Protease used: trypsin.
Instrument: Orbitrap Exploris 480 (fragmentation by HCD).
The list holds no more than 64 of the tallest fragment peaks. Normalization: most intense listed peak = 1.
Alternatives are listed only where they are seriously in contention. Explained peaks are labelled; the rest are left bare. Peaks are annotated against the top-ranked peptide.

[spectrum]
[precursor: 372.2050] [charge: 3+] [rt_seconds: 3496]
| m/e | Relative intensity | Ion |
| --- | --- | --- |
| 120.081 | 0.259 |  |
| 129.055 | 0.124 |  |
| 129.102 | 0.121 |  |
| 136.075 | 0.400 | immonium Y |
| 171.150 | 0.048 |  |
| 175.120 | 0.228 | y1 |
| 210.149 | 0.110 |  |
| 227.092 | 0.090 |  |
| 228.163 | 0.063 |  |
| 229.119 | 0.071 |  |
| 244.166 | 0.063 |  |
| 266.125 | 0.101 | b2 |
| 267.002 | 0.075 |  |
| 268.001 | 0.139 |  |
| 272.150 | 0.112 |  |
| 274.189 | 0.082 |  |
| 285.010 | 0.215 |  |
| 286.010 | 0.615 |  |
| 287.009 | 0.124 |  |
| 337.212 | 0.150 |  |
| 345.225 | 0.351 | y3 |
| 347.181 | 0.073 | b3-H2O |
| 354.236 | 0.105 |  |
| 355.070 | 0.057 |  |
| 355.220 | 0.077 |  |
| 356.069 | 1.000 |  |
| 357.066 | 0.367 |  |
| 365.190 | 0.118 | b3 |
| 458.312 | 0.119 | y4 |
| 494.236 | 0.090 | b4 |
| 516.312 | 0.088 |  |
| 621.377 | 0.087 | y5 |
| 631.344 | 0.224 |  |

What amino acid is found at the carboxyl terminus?
It is arginine (R).

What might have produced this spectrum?
HQVEYLGLR (firm, 99%)

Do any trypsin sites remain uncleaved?
Zero missed sites.

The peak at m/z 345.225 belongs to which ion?
The signal at m/z 345.225 corresponds to y3, namely the last 3 residues (GLR), charge 1+.

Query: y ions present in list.
y1, y3, y4 and y5.